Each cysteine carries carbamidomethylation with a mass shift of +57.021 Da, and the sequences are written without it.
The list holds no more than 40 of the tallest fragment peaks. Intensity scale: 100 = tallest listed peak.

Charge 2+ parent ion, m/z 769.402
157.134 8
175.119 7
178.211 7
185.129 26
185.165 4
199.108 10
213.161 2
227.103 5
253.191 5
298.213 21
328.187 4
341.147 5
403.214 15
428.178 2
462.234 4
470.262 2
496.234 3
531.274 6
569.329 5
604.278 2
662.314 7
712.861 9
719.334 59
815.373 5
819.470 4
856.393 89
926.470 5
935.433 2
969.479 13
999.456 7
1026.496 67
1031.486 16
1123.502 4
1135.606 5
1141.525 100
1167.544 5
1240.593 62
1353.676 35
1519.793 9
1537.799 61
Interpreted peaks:
175.12	y1
403.21	y3
531.27	y4
662.31	y5
719.33	y6
856.39	y7
969.48	y8
1026.50	y9
1141.53	y10
1240.59	y11
1353.68	y12
712.86	y13^2
185.13	b2
298.21	b3
569.33	b6
819.47	b8
157.13	a2
1537.80	precursor
185.17	internal IV-CO
213.16	internal IV
328.19	internal IVD
Proposed peptide: LAIVDGLHGMQPMR, 0.99
Formula: C66H112N20O18S2
Monoisotopic mass: 1536.7905 Da
Backbone bonds with an ion: 12 of 13
Measured neutral mass: 1536.789 Da

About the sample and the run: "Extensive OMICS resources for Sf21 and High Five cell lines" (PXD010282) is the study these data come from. Species in the dataset: Spodoptera frugiperda and Trichoplusia ni. Sample conditions: strain: High Five; material: cells; extract: tryptic peptides, high pH reversed-phase prefractionated; method: MaxQuant Andromeda peak list, HCD FTMS. The digest was prepared with trypsin. These are deconvoluted peaks, so an ion of higher charge, the precursor included, can appear at its 1+ m/z.